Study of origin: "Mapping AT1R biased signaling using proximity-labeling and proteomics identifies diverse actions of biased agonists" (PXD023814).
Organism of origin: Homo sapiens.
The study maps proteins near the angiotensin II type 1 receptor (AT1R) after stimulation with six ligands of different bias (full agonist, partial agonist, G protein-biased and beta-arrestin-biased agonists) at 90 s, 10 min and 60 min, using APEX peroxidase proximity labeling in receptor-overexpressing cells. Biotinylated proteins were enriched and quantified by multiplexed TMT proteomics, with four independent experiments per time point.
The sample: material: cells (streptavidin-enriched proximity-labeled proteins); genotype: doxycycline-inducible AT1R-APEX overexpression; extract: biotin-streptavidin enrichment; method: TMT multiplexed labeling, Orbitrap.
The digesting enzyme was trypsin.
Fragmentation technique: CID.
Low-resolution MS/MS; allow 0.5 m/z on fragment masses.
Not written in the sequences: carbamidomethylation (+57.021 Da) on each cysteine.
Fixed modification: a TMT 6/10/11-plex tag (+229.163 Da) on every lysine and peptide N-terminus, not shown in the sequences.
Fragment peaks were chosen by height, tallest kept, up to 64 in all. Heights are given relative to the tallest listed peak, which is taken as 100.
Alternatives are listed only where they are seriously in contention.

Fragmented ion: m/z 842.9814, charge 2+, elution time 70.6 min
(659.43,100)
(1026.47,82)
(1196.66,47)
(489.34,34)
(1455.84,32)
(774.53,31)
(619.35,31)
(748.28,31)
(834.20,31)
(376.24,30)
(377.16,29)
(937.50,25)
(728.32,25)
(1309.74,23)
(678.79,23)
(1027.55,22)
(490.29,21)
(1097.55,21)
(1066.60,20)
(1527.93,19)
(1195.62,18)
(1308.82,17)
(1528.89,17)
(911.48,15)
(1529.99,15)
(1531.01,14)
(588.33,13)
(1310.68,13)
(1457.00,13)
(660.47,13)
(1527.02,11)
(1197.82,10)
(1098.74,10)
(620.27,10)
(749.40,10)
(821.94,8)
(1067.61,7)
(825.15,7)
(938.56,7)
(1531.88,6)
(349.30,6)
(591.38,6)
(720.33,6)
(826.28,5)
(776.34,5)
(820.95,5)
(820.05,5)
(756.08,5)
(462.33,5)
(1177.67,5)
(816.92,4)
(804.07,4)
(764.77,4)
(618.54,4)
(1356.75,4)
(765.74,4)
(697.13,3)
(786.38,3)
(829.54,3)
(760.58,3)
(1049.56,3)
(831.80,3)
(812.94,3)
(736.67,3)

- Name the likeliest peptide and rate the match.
  FLEEYDAVLK
Reliability: near certain

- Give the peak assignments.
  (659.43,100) [y4]
(1026.47,82) [b6]
(1196.66,47) [b8]
(489.34,34) [y2]
(1455.84,32) [none]
(774.53,31) [y5]
(619.35,31) [b3]
(748.28,31) [b4]
(834.20,31) [parent-H2O(2+)]
(376.24,30) [y1]
(377.16,29) [none]
(937.50,25) [y6]
(728.32,25) [none]
(1309.74,23) [b9]
(678.79,23) [none]
(1027.55,22) [b6 13C]
(490.29,21) [b2]
(1097.55,21) [b7]
(1066.60,20) [y7]
(1527.93,19) [none]
(1195.62,18) [y8]
(1308.82,17) [y9]
(1528.89,17) [none]
(911.48,15) [b5]
(1529.99,15) [none]
(1531.01,14) [none]
(588.33,13) [y3]
(1310.68,13) [b9 13C]
(1457.00,13) [none]
(660.47,13) [y4 13C]
(1527.02,11) [none]
(1197.82,10) [b8 13C]
(1098.74,10) [b7 13C]
(620.27,10) [b3 13C]
(749.40,10) [b4 13C]
(821.94,8) [none]
(1067.61,7) [y7 13C]
(825.15,7) [none]
(938.56,7) [y6 13C]
(1531.88,6) [none]
(349.30,6) [a1]
(591.38,6) [a3]
(720.33,6) [a4]
(826.28,5) [none]
(776.34,5) [none]
(820.95,5) [none]
(820.05,5) [none]
(756.08,5) [none]
(462.33,5) [a2]
(1177.67,5) [y8-H2O]
(816.92,4) [none]
(804.07,4) [none]
(764.77,4) [none]
(618.54,4) [none]
(1356.75,4) [none]
(765.74,4) [none]
(697.13,3) [none]
(786.38,3) [none]
(829.54,3) [none]
(760.58,3) [none]
(1049.56,3) [y7-NH3]
(831.80,3) [none]
(812.94,3) [none]
(736.67,3) [none]

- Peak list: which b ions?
  b2, b3, b4, b5, b6, b7, b8 and b9.